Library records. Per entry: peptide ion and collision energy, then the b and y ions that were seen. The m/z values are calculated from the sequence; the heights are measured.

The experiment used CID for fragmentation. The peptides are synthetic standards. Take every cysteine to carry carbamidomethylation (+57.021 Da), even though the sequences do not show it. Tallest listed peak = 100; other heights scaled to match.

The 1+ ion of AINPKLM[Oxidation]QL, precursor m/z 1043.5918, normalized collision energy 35
1. 396.224	1.0% "b4"
2. 407.196	1.0% "y3"
3. 520.280	2.0% "y4"
4. 524.319	7.0% "b5"
5. 637.403	35.0% "b6"
6. 648.375	7.0% "y5"
7. 745.428	100.0% "y6"
8. 784.439	24.0% "b7"
9. 859.471	27.0% "y7"
10. 912.497	25.0% "b8"

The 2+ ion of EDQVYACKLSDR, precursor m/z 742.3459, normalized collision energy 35
1. 290.146	1.7% "y2"
2. 373.135	15.5% "b3"
3. 377.178	13.8% "y3"
4. 472.204	6.9% "b4"
5. 490.262	17.2% "y4"
6. 506.748	12.1% "y8^2"
7. 556.282	6.9% "y9^2"
8. 618.357	15.5% "y5"
9. 620.311	65.5% "y10^2"
10. 635.267	5.2% "b5"
11. 677.825	22.4% "y11^2"
12. 706.304	5.2% "b6"
13. 778.388	32.8% "y6"
14. 849.425	56.9% "y7"
15. 866.335	3.4% "b7"
16. 994.430	3.4% "b8"
17. 1012.488	100.0% "y8"
18. 1107.514	8.6% "b9"
19. 1111.556	17.2% "y9"
20. 1309.573	15.5% "b11"

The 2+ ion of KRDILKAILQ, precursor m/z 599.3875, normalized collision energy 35
1. 260.160	14.0% "y2"
2. 285.203	2.0% "b2"
3. 373.245	1.0% "y3"
4. 377.750	4.0% "b6^2"
5. 399.776	1.0% "y7^2"
6. 400.230	4.0% "b3"
7. 413.269	6.0% "b7^2"
8. 444.282	2.0% "y4"
9. 469.811	32.0% "b8^2"
10. 513.314	10.0% "b4"
11. 526.353	100.0% "b9^2"
12. 535.340	9.0% "y9^2"
13. 572.377	7.0% "y5"
14. 626.398	11.0% "b5"
15. 685.461	2.0% "y6"
16. 754.493	19.0% "b6"
17. 798.545	3.0% "y7"
18. 825.531	14.0% "b7"
19. 913.572	2.0% "y8"
20. 938.615	27.0% "b8"
21. 1051.699	13.0% "b9"
22. 1069.673	2.0% "y9"

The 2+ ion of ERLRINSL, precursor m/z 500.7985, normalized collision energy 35
1. 219.134	4.8% "y2"
2. 278.172	3.6% "b4^2"
3. 286.151	3.6% "b2"
4. 334.714	1.2% "b5^2"
5. 391.735	8.4% "b6^2"
6. 435.251	31.3% "b7^2"
7. 436.277	100.0% "y7^2"
8. 555.336	1.2% "b4"
9. 602.362	3.6% "y5"
10. 715.446	10.8% "y6"

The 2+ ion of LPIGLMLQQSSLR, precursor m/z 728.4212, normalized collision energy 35
1. 211.144	4.7% "b2"
2. 288.203	7.0% "y2"
3. 324.228	4.7% "b3"
4. 359.696	14.0% "y6^2"
5. 375.235	9.3% "y3"
6. 381.250	18.6% "b4"
7. 462.267	20.9% "y4"
8. 494.334	14.0% "b5"
9. 538.300	9.3% "y9^2"
10. 566.811	4.7% "y10^2"
11. 590.326	30.2% "y5"
12. 623.353	18.6% "y11^2"
13. 625.374	34.9% "b6"
14. 671.879	100.0% "y12^2"
15. 718.384	27.9% "y6"
16. 738.458	4.7% "b7"
17. 831.468	62.8% "y7"
18. 866.517	11.6% "b8"
19. 962.509	72.1% "y8"
20. 994.575	9.3% "b9"
21. 1075.593	14.0% "y9"
22. 1081.607	4.7% "b10"
23. 1132.614	65.1% "y10"
24. 1168.639	4.7% "b11"
25. 1245.698	20.9% "y11"
26. 1281.724	11.6% "b12"

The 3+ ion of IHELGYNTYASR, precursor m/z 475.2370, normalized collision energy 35
1. 175.119	3.3% "y1"
2. 247.142	2.2% "b4^2"
3. 251.150	28.9% "b2"
4. 262.151	21.1% "y2"
5. 299.153	10.0% "y5^2"
6. 333.188	100.0% "y3"
7. 356.175	10.0% "y6^2"
8. 357.184	8.9% "b6^2"
9. 380.193	7.8% "b3"
10. 414.206	18.9% "b7^2"
11. 437.706	1.1% "y7^2"
12. 464.730	41.1% "b8^2"
13. 493.277	5.6% "b4"
14. 496.251	56.7% "y4"
15. 522.759	12.2% "y9^2"
16. 546.261	38.9% "b9^2"
17. 550.298	20.0% "b5"
18. 581.780	5.6% "b10^2"
19. 597.299	17.8% "y5"
20. 625.296	2.2% "b11^2"
21. 711.342	3.3% "y6"
22. 713.362	41.1% "b6"
23. 827.405	26.7% "b7"
24. 928.452	6.7% "b8"